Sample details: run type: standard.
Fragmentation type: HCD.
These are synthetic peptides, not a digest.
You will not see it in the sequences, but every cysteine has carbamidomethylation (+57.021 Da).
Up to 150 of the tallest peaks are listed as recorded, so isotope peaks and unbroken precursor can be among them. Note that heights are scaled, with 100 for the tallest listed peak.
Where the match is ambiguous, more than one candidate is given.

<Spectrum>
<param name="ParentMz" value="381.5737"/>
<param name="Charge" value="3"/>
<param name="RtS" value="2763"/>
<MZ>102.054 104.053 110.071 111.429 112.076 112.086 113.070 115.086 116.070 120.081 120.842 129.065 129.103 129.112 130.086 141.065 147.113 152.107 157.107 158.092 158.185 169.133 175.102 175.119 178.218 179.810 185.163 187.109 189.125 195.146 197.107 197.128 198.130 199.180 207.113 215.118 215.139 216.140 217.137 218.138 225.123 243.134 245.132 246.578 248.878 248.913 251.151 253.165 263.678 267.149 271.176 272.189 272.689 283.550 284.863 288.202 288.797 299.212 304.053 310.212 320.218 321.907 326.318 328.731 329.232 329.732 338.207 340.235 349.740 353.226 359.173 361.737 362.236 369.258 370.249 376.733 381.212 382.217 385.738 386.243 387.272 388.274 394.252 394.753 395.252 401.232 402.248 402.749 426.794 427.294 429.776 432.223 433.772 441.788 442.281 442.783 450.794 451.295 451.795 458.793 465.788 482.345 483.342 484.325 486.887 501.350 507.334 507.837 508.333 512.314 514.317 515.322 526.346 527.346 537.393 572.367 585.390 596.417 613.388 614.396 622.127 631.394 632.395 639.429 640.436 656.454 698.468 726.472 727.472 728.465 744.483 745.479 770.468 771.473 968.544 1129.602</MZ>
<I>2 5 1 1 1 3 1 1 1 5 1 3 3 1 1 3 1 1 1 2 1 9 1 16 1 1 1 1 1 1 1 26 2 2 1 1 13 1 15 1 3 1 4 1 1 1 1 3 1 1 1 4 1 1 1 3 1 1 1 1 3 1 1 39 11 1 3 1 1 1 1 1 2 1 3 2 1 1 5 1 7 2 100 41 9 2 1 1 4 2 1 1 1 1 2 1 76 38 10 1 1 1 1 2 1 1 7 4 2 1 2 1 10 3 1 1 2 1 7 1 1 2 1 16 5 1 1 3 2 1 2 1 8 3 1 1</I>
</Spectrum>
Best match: ELLMLRVLR
Chance of being right: 99%
Formula: C51H95N15O12S
Monoisotopic mass: 1141.7005 Da
Precursor mass error: -1.1 ppm
Cleavages seen: 8 of 8
Neutral mass: 1141.699 Da
Order taken from the database: none
Peaks accounted for:
  394.252 y6^2
  450.794 y7^2
  394.753 y6^2 13C
  328.731 y5^2
  451.295 y7^2 13C
  639.429 y5-NH3
  175.119 y1
  217.137 int(LM-CO)
  215.139 a2
  329.232 y5^2 13C
  451.795 y7^2 13C2
  526.346 y4-NH3
  395.252 y6^2 13C2
  770.468 y6-NH3
  387.272 y3
  507.334 y8^2
  640.436 y5-NH3 13C
  385.738 y6-NH3^2
  104.053 Imm-M
  245.132 int(LM)
  272.189 y4^2
  507.837 y8^2 13C
  288.202 y2
  225.123 b2-H2O
  527.346 y4-NH3 13C
  338.207 b3-H2O
  771.473 y6-NH3 13C
  320.218 y5-NH3^2
  112.086 Imm-R-NH3
  442.281 y7-NH3^2
  158.092 y1-NH3
  102.054 a1
  514.317 int(LMLR)
  401.232 int(MLR)
  508.333 y8^2 13C2
  388.274 y3 13C
  482.345 int(LRVL)
  386.243 y6-NH3^2 13C
  442.783 y7-NH3^2 13C
  218.138 int(LM-CO) 13C
  243.134 b2
  515.322 int(LMLR) 13C
  272.689 y4^2 13C
  263.678 y4-NH3^2
  656.454 y5
  271.176 y2-NH3
  369.258 y3-H2O
  216.140 a2 13C
  157.107 y1-H2O
  329.732 y5^2 13C2
  129.112 Imm-R